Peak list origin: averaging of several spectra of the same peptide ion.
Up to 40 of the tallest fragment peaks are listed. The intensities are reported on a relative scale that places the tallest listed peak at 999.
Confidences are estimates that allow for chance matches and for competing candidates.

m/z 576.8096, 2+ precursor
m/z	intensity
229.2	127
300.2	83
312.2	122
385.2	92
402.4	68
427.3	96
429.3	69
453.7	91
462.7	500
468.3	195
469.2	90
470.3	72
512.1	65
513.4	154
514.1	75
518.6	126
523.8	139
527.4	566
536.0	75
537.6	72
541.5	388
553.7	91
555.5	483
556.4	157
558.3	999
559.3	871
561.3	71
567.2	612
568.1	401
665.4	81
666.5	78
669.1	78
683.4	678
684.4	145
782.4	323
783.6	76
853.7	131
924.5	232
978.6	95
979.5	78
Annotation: 312.2 y2 +HR | 468.3 y4 +GV | 555.5 y5 +S | 683.4 y6 +Q | 782.4 y7 +V | 853.7 y8 +A | 427.3 y8 2+ | 924.5 y9 +A | 462.7 y9 2+ | 527.4 y10 2+ +E | 229.2 b2 +VE | 300.2 b3 +A | 470.3 b5 +AV | 978.6 b10 | 665.4 y6-H2O | 556.4 y5 iso1 | 684.4 y6 iso1 | 783.6 y7 iso1
Top candidate: VEAAVQSGVHR (prob. 99%)
Modified residues: none
Intensity explained: 47%
Cleavages seen: 9 of 10
From protein: Folic acid synthesis protein fol1 (fol1, Q4LB35)
Order not fixed by the main ion series: G8-V9

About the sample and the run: Sample species: Schizosaccharomyces pombe. The peptide ions were fragmented by CID. Low-resolution MS/MS; allow 0.5 m/z on fragment masses.